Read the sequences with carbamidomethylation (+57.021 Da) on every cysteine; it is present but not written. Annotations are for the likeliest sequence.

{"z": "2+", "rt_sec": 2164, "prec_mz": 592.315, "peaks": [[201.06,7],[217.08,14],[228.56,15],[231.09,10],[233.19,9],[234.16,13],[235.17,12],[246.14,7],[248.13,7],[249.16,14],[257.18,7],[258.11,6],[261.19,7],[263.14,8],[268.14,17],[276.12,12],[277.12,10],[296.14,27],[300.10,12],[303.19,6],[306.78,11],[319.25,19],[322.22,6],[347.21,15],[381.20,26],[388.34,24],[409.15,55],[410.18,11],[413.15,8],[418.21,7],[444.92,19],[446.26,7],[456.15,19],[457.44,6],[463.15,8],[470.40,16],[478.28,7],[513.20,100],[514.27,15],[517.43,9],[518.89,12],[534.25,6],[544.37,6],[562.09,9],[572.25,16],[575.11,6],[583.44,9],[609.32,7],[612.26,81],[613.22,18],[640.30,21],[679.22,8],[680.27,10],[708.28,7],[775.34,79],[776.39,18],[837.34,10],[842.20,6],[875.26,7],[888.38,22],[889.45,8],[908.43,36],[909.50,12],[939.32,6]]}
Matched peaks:
m/z 248.13: y5-H2O++
m/z 257.18: y5++
m/z 268.14: a3
m/z 296.14: b3
m/z 306.78: y6++
m/z 319.25: y3
m/z 381.20: a4
m/z 388.34: y7++
m/z 409.15: b4
m/z 410.18: b4 13C
m/z 444.92: y8++
m/z 456.15: y4
m/z 513.20: y5
m/z 514.27: y5 13C
m/z 572.25: b5
m/z 583.44: p-H2O++
m/z 612.26: y6
m/z 613.22: y6 13C
m/z 775.34: y7
m/z 776.39: y7 13C
m/z 888.38: y8
m/z 889.45: y8 13C
Top hit: [Gln->pyro-Glu]-QAILYVGHGSR
Assignment confidence: very high, 99%
Calculated mass: 1182.6146 Da | Explained intensity: 59% | Cleavages seen: 6 of 10 | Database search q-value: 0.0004 | From protein: Sirohydrochlorin ferrochelatase (sirB, O34632) | Location: 3-13 | Order not fixed by the main ion series: Q1-I3, G9-R11

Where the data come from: Sampled organism(s): Bacillus subtilis subsp. subtilis NCIB 3610 = ATCC 6051 = DSM 10. Sample details: strain: NCIB 3610; material: pellicle biofilm cells; time: 28 h. The protease here was trypsin. Method used for fragmentation: HCD. MS2 resolution: low (0.5 m/z tolerance).